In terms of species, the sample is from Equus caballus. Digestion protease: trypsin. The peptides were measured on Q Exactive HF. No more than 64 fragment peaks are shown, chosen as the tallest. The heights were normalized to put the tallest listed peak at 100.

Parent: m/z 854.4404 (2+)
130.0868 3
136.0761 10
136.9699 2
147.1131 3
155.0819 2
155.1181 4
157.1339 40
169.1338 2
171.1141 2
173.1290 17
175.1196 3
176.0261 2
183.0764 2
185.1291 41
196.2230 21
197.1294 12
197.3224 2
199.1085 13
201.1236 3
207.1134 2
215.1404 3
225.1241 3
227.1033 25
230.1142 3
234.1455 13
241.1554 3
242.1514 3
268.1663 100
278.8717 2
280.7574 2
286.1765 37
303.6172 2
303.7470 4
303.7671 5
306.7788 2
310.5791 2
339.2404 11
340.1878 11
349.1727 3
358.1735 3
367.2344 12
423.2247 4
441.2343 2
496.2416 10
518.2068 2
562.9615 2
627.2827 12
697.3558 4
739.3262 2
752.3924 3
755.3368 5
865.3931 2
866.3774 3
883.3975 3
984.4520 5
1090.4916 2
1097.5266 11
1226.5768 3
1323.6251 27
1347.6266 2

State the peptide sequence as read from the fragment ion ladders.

The precursor is at m/z 854.4404, its charge is 2+, and its neutral mass is 1706.866 Da.

y ladder, starting at 19.018 for water plus a proton, read from the C-terminus:
y1 147.1131: +128.0953 = K
y2 234.1455: +87.0324 = S
y3 349.1727: +115.0272 = D
y4 496.2416: +147.0689 = F
y5 627.2827: +131.0411 = M
y6 755.3368: +128.0541 = Q
y7 883.3975: +128.0607 = Q
y8 984.4520: +101.0545 = T
y9 1097.5266: +113.0746 = L/I
y10 1226.5768: +129.0502 = E
y11 1323.6251: +97.0483 = P
Taking the last y ion from MH+ leaves 384.25 = an unread stretch

Reading from the N-terminal end, the b series starts at a proton (1.007):
b2 185.1291: +184.1218 = a gap, perhaps A + L/I
b3 286.1765: +101.0474 = T

Between the cleavages of b 286.1765 and y 1323.6251, by the precursor mass: 99.08 = V

These steps get as far as [gap 184.1218]TVPELTQQMFDSK, leaving the gaps open. Any L could be I.

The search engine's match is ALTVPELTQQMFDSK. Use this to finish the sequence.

Gap 184.1218 -> AL (184.121)
Calculated mass 1706.855 Da; observed 1706.866 Da.

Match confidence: firm
Explained peaks: 130.0868 [y1-NH3+], 147.1131 [y1+], 157.1339 [a2+], 169.1338 [int(VP-CO)], 173.1290 [int(TV-CO)], 185.1291 [b2+], 197.1294 [int(VP)], 199.1085 [int(PE-CO)], 201.1236 [int(TV)], 215.1404 [int(LT)], 227.1033 [int(PE)], 230.1142 [int(TQ)], 234.1455 [y2+], 268.1663 [b3-H2O+], 286.1765 [b3+], 340.1878 [int(PEL)], 349.1727 [y3+], 358.1735 [int(TQQ)], 367.2344 [b4-H2O+], 441.2343 [int(PELT)], 496.2416 [y4+], 627.2827 [y5+], 697.3558 [int(PELTQQ)], 755.3368 [y6+], 865.3931 [y7-H2O+], 866.3774 [y7-NH3+], 883.3975 [y7+], 984.4520 [y8+], 1097.5266 [y9+], 1226.5768 [y10+], 1323.6251 [y11+]